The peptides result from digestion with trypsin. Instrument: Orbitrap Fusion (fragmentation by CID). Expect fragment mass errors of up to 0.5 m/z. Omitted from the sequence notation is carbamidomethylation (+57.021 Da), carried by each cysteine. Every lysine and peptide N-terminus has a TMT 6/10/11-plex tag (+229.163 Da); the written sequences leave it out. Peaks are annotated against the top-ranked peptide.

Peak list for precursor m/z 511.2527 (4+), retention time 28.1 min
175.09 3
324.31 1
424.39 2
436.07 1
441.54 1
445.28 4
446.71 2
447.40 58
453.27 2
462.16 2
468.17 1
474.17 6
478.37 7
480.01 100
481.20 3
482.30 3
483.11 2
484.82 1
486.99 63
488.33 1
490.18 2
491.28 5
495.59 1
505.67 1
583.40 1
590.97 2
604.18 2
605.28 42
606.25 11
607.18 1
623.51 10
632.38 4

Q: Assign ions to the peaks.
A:
175.09  y1
445.28  y5²⁺
447.40  y9-H3PO4³⁺ or y8³⁺
462.16  a2
480.01  y9³⁺ or y6-H3PO4²⁺
486.99  precursor-H3PO4⁴⁺
605.28  b3
606.25  b3+i
623.51  b11³⁺
632.38  b8-H2O²⁺

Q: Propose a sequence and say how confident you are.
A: MEDPQRS(+79.97)QNKDR 0.99

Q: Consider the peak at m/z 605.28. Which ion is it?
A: The peak at m/z 605.28 belongs to b3, i.e. the first 3 residues (MED), charge 1+.

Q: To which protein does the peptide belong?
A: Ephexin-1 (Ngef, Q8CHT1), residues 690 to 701.